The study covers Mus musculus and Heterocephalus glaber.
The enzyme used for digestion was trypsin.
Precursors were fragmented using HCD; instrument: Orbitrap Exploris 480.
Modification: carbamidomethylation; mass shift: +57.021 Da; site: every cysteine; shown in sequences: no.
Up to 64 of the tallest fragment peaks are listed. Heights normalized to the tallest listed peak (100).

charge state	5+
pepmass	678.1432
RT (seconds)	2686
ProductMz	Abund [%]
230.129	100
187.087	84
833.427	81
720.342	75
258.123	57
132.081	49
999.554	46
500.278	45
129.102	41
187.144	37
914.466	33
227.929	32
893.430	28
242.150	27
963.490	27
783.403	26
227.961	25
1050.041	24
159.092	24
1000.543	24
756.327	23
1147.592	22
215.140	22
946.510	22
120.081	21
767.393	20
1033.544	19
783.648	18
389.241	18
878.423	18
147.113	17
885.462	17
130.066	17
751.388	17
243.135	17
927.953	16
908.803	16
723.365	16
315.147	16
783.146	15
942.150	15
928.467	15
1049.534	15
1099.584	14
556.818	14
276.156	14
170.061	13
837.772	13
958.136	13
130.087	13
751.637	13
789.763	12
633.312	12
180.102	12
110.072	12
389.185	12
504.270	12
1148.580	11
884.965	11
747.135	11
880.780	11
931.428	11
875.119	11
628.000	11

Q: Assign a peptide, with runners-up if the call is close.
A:
- AWGAIM[Oxidation]TEADKVSELHQEVKNSLLSEDLEK - secure, 99%

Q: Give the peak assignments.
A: [(110.07, "immonium H"), (129.10, "y1-H2O"), (130.07, "y2-NH3²⁺"), (130.09, "y1-NH3"), (147.11, "y1"), (159.09, "immonium W"), (215.14, "internal EL-CO"), (230.13, "a2"), (242.15, "internal GAI"), (243.14, "internal EL"), (258.12, "b2"), (276.16, "y2"), (315.15, "b3"), (389.19, "internal GAIM[Oxidation]"), (389.24, "y3"), (504.27, "y4"), (628.00, "y16³⁺"), (633.31, "y5"), (720.34, "y6"), (833.43, "y7"), (837.77, "y22³⁺"), (878.42, "b16²⁺"), (880.78, "y23³⁺"), (884.97, "y15²⁺"), (885.46, "y15²⁺ 13C"), (914.47, "y24³⁺"), (946.51, "y8"), (963.49, "y25³⁺"), (1033.54, "y9"), (1049.53, "y18²⁺"), (1050.04, "y18²⁺ 13C"), (1147.59, "y10")]

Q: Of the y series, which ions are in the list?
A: y1, y2, y3, y4, y5, y6, y7, y8, y9, y10, y15, y16, y18, y22, y23, y24 and y25.

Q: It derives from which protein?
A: Protein kinase C and casein kinase substrate in neurons protein 1 (Pacsin1, A0AAX6P9P7, Heterocephalus glaber), residues 83 to 112; the same sequence is also encoded elsewhere (other genes: 1).

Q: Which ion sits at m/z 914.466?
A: Ion: y24³⁺. m/z: 914.466. Corresponds to the last 24 residues (TEADKVSELHQEVKNSLLSEDLEK), charge 3+.

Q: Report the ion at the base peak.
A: The identity of the m/z 230.129 peak is a2: the first 2 residues (AW), charge 1+, minus CO.